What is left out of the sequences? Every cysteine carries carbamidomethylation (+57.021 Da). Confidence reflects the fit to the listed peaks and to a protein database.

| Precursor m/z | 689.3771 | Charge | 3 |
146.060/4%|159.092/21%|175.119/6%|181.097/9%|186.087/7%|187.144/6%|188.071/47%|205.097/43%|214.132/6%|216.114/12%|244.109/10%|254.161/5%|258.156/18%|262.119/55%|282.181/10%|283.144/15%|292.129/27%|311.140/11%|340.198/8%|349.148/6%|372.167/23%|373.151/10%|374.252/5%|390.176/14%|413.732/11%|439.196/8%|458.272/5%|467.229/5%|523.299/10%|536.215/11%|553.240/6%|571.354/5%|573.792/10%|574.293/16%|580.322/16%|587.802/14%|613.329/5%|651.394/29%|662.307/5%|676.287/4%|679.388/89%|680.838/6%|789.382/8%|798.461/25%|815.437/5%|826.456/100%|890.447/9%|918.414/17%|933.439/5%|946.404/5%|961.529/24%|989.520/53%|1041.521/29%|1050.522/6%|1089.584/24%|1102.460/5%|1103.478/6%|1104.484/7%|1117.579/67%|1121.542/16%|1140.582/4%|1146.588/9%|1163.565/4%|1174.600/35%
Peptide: VSLIGDVNKVPEEDLPSVR [0.90]
Modified residues: none
Formula: C90H152N24O31
Theoretical neutral mass: 2065.1055 Da
Matched intensity: 6%
Backbone bonds with an ion: 6 of 18
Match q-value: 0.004
Taxon: Ectocarpus siliculosus
Residues whose order the peaks leave open: V1-K9, P11-E12, E13-D14, P16-V18
Marked peaks:
mz,ion
175.119,y1
282.181,b3-H2O
458.272,y4
571.354,y5
815.437,y7
1041.521,y9
1140.582,y10

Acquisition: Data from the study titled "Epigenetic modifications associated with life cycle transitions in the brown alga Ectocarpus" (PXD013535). The sample under study is from Ectocarpus siliculosus. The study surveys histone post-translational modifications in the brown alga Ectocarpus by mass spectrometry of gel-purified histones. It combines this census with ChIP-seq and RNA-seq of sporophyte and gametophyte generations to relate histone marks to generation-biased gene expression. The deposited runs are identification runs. Experimental condition: strain: Ec32; material: histones from isolated nuclei; extract: acid-extracted histones, SDS-PAGE gel band, protease digest. The peptides come from proteins digested with trypsin. Instrument = Q Exactive HF-X; fragmentation = HCD.